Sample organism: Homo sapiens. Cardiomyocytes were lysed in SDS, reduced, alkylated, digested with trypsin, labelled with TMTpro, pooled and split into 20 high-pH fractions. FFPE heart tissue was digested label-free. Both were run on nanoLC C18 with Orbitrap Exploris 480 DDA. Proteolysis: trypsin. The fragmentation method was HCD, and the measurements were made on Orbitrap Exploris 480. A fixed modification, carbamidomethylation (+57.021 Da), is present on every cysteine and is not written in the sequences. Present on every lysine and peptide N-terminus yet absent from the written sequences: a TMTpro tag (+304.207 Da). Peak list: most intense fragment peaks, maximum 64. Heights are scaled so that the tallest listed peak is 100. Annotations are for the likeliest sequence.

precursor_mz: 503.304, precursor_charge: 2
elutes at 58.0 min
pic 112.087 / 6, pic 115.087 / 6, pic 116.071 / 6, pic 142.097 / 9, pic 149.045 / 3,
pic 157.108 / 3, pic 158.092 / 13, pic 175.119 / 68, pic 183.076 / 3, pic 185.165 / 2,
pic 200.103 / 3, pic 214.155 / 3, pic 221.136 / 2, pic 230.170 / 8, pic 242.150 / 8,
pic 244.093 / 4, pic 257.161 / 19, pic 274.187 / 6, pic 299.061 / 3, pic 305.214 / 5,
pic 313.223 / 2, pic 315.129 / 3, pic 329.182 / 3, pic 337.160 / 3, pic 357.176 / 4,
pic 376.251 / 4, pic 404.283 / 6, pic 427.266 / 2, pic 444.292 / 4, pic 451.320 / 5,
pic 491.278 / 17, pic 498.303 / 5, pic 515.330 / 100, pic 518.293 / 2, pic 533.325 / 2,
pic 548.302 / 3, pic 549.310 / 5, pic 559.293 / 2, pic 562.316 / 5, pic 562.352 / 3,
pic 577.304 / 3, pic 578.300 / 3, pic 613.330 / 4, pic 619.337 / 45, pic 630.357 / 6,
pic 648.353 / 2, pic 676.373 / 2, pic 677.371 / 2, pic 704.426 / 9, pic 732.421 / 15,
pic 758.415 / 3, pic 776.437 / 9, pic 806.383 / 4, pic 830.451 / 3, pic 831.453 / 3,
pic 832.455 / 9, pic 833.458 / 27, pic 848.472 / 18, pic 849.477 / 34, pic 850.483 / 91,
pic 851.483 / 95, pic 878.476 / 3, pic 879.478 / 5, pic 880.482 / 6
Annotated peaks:
- 112.087: imm R-NH3
- 157.108: y1-H2O
- 158.092: y1-NH3
- 175.119: y1
- 242.150: internal AGI
- 244.093: internal DAG
- 257.161: y2-NH3
- 274.187: y2
- 305.214: intact tag
- 357.176: internal DAGI
- 376.251: b1
- 427.266: y4-NH3
- 444.292: y4
- 491.278: b2
- 498.303: y5-NH3
- 515.330: y5
- 562.316: b3
- 613.330: y6-NH3
- 619.337: b4
- 630.357: y6
- 704.426: a5
- 732.421: b5
Top hit: ADAGIVR
Reliability: 0.99
PTMs: only the fixed ones
Theoretical neutral mass: 1004.5939 Da
Share of listed intensity explained: 46%
Bond coverage: 6 of 6
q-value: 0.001
From protein: Obscurin (OBSCN, Q5VST9)
Residues: 2622-2628
Taxon: Homo sapiens
Neutral mass: 1004.593 Da
Order taken from the database: none